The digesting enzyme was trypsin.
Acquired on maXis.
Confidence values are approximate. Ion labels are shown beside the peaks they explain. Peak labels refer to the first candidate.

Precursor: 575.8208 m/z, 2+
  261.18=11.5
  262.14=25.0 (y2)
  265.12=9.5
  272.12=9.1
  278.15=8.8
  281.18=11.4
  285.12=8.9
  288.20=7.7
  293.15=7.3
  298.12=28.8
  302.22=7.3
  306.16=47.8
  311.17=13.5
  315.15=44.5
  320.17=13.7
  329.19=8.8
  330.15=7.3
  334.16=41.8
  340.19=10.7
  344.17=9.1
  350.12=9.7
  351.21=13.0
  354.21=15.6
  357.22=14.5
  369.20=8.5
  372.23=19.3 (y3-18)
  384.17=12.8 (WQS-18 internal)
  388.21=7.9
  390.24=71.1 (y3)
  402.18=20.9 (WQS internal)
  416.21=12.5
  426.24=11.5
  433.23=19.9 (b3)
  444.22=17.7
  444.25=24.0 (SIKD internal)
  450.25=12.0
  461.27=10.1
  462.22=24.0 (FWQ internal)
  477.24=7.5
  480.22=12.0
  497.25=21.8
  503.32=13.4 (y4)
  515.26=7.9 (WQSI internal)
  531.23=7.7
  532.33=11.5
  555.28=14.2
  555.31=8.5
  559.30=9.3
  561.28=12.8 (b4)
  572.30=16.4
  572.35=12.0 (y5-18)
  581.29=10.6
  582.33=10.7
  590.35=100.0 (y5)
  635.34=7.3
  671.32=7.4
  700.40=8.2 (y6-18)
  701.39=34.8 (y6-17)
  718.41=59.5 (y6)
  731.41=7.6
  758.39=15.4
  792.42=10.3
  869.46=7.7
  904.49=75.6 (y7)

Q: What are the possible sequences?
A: {"VFWQSIKDK": "secure"}

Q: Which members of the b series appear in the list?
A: b3 and b4.

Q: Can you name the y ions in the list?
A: y2, y3, y4, y5, y6 and y7.